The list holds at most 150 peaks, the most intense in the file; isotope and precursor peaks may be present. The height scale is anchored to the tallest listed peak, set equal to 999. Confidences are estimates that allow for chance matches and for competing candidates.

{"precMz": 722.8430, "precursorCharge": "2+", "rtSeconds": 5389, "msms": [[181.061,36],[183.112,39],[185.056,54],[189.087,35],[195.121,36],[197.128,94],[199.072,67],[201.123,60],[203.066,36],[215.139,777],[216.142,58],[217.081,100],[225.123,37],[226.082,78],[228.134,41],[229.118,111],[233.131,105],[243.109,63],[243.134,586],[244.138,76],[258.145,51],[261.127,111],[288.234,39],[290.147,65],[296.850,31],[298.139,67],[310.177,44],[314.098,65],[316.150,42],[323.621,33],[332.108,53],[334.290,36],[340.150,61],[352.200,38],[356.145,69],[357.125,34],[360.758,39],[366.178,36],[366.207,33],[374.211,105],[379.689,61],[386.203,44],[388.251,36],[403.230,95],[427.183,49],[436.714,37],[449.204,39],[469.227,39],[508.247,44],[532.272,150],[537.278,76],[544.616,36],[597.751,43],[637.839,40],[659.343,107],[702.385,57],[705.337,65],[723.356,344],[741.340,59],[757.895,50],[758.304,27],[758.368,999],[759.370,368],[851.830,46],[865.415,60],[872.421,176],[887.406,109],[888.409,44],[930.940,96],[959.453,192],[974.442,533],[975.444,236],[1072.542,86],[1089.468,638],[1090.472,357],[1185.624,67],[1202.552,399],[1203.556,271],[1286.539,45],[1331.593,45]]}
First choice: LEIDSEPEELDR, 99%
PTMs: none | Calculated monoisotopic mass: 1443.6729 Da | Cleavages seen: 9 of 11
Peak annotations: y6 (758.37), a2 (215.14), y9 (1089.47), b2 (243.13), y8 (974.44), y10 (1202.55), y6 iso1 (759.37), y9 iso1 (1090.47), y10 iso1 (1203.56), y8 iso1 (975.44), y4 (532.27), internal ID (229.12), y7 (887.41), internal SE (217.08), y3 (403.23), b2 iso1 (244.14), internal EPE (356.15), internal IDS-H2O (298.14), internal SE-H2O (199.07), internal DSE-H2O (314.10), y2 (290.15), y6++ (379.69), internal ID-CO (201.12), y6-NH3 (741.34), a2 iso1 (216.14), internal DS-H2O (185.06), internal DSE (332.11), y11 (1331.59), y3-NH3 (386.20), y7 iso1 (888.41), internal IDS (316.15), internal PEEL (469.23), b2-H2O (225.12), internal DS (203.07), internal SE-CO (189.09)

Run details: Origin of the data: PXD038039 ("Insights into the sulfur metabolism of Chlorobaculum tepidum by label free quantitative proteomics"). Sample organism: Chlorobaculum tepidum TLS. Proteins were subjected to digestion with trypsin. Method used for fragmentation: HCD.